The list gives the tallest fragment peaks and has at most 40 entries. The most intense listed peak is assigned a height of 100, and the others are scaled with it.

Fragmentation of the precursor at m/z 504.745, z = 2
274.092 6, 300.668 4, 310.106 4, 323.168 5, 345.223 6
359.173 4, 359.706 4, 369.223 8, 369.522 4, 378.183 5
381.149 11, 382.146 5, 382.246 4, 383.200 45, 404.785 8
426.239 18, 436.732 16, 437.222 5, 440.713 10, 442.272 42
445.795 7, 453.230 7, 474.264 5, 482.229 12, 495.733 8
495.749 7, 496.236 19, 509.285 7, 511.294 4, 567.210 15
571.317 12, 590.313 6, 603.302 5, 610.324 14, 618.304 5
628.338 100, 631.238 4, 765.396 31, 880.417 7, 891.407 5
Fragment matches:
mz,ion
345.223,y(3)
442.272,y(4)
571.317,y(5)
628.338,y(6)
765.396,y(7)
383.200,y(7)++
880.417,y(8)
440.713,y(8)++
381.149,b(3)
567.210,b(5)
610.324,y(6)-H2O
495.733,p-H2O++
496.236,p-NH3++
Match: (cam)-ADHGEPIGR, highly likely, 85%
Share of listed intensity explained: 64%
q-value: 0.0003
Neutral mass: 1007.475 Da
Residues whose order the peaks leave open: I7-R9

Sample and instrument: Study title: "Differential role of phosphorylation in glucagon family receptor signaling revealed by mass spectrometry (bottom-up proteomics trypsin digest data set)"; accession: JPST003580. In terms of species, the sample is from Homo sapiens. Protease: trypsin.